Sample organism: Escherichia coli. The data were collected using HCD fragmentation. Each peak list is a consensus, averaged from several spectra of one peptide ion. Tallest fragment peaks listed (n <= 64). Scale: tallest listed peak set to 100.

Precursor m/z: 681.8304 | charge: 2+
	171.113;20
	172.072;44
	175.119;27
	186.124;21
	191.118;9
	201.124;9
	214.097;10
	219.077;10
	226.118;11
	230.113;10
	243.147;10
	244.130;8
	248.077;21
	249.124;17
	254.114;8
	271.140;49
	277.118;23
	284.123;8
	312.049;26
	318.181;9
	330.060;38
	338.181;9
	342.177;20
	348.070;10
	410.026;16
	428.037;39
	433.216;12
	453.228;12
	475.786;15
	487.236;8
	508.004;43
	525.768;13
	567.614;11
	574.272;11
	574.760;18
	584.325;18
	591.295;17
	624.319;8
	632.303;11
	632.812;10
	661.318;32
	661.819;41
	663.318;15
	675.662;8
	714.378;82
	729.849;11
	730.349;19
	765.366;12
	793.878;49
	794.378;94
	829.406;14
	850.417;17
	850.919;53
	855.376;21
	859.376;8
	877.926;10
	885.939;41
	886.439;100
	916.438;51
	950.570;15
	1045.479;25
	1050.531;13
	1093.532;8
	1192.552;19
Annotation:
- 175.119: y1 +R
- 714.378: y6
- 829.406: y7 +D
- 916.438: y8 +S
- 1045.479: y9 +E
- 1192.552: y10 +F
- 632.303: y11++ +A
- 171.113: b2 +VA
- 318.181: b3 +F
- 632.812: y11++ iso1
Best hit: VAFESDPEAEIR
Certainty: 99%
Other contenders: nothing close
Elemental formula: C59H91N15O22 | Intensity explained: 19% | Species: Escherichia coli | Order not fixed by the main ion series: P7-I11